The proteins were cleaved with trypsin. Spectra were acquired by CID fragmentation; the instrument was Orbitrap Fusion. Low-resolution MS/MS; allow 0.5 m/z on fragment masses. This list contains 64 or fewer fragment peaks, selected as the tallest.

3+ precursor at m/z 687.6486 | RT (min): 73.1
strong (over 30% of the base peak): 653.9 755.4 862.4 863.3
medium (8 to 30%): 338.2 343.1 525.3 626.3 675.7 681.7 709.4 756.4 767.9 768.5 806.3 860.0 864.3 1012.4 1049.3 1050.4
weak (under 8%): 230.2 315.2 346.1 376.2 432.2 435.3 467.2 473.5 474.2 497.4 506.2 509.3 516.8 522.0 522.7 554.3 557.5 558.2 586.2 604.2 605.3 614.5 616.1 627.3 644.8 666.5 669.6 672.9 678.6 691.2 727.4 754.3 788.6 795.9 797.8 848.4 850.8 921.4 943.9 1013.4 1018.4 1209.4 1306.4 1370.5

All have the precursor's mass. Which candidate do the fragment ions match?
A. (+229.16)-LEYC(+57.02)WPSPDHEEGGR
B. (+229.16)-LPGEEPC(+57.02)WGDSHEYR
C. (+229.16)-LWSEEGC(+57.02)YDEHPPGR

B: (+229.16)-LPGEEPC(+57.02)WGDSHEYR. Matches among the b and y ions: 4 for A, 24 for B and 4 for C.

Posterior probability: 99%
Annotated peaks:
- 315.2: a1
- 338.2: y2
- 343.1: b1
- 346.1: y5²⁺
- 432.2: y7²⁺
- 467.2: y3
- 525.3: y8²⁺
- 586.2: y4-H2O
- 604.2: y4
- 626.3: b4
- 627.3: b4 13C
- 653.9: y10²⁺
- 681.7: p-H2O³⁺
- 691.2: y5
- 709.4: y11-H2O²⁺
- 727.4: a5
- 755.4: b5
- 756.4: b5 13C
- 797.8: b12²⁺
- 806.3: y6
- 860.0: y14²⁺
- 862.4: b13²⁺
- 863.3: y7
- 864.3: y7 13C
- 943.9: b14²⁺
- 1012.4: b7
- 1013.4: b7 13C
- 1049.3: y8
- 1050.4: y8 13C
- 1209.4: y9
- 1306.4: y10
- 1370.5: b10